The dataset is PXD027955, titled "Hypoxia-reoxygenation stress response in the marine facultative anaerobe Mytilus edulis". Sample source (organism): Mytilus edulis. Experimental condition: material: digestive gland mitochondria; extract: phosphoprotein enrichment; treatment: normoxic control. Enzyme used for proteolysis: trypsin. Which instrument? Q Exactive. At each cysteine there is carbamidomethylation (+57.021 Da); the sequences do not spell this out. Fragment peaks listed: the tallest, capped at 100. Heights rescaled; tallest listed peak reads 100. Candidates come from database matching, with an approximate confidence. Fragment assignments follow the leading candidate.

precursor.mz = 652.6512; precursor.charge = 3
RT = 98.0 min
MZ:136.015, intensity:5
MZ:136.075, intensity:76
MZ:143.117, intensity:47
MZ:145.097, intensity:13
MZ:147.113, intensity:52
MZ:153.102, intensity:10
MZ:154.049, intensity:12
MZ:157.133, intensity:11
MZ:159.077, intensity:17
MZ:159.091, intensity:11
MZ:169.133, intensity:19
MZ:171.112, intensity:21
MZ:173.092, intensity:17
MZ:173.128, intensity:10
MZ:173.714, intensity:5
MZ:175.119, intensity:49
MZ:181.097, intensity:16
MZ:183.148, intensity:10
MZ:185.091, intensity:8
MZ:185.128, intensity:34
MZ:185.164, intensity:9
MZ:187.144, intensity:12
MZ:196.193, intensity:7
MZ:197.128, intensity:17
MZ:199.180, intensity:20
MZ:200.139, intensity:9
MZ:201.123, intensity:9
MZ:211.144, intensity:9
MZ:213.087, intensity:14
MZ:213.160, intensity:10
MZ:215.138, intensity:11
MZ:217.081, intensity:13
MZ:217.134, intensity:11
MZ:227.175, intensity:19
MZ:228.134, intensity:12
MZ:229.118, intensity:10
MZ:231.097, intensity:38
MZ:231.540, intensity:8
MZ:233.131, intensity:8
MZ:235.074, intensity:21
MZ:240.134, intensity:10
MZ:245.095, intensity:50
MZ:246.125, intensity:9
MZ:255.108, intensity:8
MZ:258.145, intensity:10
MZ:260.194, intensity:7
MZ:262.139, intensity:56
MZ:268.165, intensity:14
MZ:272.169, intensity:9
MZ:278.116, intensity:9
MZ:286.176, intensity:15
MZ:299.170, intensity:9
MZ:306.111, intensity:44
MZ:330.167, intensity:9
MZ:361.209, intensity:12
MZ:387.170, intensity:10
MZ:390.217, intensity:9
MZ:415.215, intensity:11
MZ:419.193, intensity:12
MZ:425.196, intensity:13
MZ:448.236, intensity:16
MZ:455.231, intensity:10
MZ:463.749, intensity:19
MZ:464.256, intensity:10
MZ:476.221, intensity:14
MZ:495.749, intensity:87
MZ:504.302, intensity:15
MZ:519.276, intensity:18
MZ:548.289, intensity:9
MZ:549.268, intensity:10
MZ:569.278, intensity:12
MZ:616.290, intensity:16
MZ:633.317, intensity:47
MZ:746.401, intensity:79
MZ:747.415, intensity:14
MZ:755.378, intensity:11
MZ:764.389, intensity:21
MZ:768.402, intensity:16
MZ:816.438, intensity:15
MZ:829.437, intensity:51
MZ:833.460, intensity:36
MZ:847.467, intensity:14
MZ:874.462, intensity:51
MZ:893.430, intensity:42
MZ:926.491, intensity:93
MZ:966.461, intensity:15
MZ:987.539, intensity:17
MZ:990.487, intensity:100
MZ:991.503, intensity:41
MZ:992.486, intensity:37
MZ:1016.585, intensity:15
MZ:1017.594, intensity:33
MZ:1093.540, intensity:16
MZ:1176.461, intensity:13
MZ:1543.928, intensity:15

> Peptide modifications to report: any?
Yes, it bears oxidation on M4 and oxidation on M11.

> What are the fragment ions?
- y9, 990.49
- y9-CH4SO, 926.49
- y9 2+, 495.75
- y7, 746.40
- y2, 262.14
- y1, 147.11
- y8-CH4SO, 829.44
- y6, 633.32
- a2, 143.12
- int SM(+15.99)A, 306.11
- y8, 893.43
- b2, 171.11
- y9-CH4SO 2+, 463.75
- y5, 519.28
- y6-NH3, 616.29
- y4, 448.24
- int ALT, 286.18
- b9, 966.46
- b5, 476.22
- int ALT-H2O, 268.17
- y10 2+, 569.28
- y3, 361.21
- int SM(+15.99)AL, 419.19
- int ALTE, 415.22
- b4-H2O, 387.17
- b2-H2O, 153.10
- b3, 258.15
- b3-H2O, 240.13
- int LNA, 299.17

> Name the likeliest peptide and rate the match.
AVSM(+15.99)ALTEFPM(+15.99)LNASVDK
Chance of being right: 99%
Could also be: nothing close

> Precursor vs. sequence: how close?
Theoretical m/z = 652.6533, thus error = -3.2 ppm.

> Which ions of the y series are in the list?
y1, y2, y3, y4, y5, y6, y7, y8, y9 and y10.